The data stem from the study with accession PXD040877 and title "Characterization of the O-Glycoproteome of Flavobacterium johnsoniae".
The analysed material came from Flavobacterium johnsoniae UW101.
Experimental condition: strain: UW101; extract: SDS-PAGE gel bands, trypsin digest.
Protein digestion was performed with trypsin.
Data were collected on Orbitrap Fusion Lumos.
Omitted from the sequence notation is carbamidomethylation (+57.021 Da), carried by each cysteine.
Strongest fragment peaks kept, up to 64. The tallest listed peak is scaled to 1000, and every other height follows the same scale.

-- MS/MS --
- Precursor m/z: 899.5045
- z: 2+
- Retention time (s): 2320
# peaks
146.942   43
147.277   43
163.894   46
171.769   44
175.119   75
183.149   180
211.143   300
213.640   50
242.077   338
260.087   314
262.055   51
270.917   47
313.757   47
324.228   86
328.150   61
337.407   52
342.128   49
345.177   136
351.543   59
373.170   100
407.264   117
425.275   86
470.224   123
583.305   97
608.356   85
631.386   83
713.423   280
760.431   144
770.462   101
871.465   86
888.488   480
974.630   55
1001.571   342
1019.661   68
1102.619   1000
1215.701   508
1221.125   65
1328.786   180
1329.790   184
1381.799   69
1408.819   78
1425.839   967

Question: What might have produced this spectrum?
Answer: GSDLPLLTIQEQSKLR
Certainty: high

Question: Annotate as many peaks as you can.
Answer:
- y1, 175.119
- int. LP-CO, 183.149
- int. LP, 211.143
- b3-H2O, 242.077
- b3, 260.087
- int. LPL, 324.228
- a4, 345.177
- b4, 373.170
- int. PLLT, 425.275
- b5, 470.224
- b6, 583.305
- y10 2+, 608.356
- y5, 631.386
- y12 2+, 713.423
- y6, 760.431
- y7-NH3, 871.465
- y7, 888.488
- y8, 1001.571
- y9, 1102.619
- y10, 1215.701
- y11, 1328.786
- y11 M+1, 1329.790
- y12-NH3, 1408.819
- y12, 1425.839

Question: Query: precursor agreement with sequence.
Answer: The theoretical value, m/z 899.5071, yields a relative error of -2.9 ppm.